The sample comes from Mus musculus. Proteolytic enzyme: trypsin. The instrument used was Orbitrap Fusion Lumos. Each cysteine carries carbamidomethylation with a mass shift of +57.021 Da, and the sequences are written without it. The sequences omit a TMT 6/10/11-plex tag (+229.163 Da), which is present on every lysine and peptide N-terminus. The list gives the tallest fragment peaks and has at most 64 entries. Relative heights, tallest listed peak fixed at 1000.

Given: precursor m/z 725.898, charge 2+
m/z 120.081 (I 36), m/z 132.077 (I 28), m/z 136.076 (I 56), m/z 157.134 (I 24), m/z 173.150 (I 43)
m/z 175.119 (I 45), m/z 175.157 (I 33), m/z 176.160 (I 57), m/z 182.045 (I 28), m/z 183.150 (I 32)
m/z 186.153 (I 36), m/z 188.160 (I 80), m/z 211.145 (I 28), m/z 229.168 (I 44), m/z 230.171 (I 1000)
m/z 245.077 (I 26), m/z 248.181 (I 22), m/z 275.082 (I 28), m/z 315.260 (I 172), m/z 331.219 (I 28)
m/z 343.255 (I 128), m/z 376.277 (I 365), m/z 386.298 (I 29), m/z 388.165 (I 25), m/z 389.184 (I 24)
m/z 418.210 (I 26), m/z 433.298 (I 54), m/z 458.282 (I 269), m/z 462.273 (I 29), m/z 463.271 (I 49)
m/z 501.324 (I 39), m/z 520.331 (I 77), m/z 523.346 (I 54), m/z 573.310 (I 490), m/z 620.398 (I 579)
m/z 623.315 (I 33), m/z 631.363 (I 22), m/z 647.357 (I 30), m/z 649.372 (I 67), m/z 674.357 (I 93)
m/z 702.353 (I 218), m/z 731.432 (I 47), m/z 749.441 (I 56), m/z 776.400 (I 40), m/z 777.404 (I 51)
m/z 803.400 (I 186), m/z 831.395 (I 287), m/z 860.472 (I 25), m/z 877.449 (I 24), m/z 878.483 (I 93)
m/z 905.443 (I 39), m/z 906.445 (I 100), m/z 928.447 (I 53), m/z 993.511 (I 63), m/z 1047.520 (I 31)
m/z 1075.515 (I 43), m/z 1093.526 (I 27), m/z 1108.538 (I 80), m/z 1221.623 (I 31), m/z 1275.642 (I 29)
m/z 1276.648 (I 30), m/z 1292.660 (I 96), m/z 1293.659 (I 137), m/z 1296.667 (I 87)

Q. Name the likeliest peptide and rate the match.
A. {"IDDEEPFK": "very high, 99%"}

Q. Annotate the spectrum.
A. 120.081: imm(F), 230.171: intact tag, 245.077: DE internal, 315.260: a1, 343.255: b1, 376.277: y1, 458.282: b2, 523.346: y2, 573.310: b3, 620.398: y3, 674.357: a4, 702.353: b4, 731.432: y4-H2O, 749.441: y4, 803.400: a5, 831.395: b5, 860.472: y5-H2O, 878.483: y5, 928.447: b6, 993.511: y6, 1047.520: a7, 1075.515: b7, 1108.538: y7
Probably co-isolated: TTTNEELEDM(ox)LESGK/3 at m/z 724.37, with 433.298: y2, 520.331: y3, 647.357: b4, 649.372: y4, 776.400: b5, 905.443: b6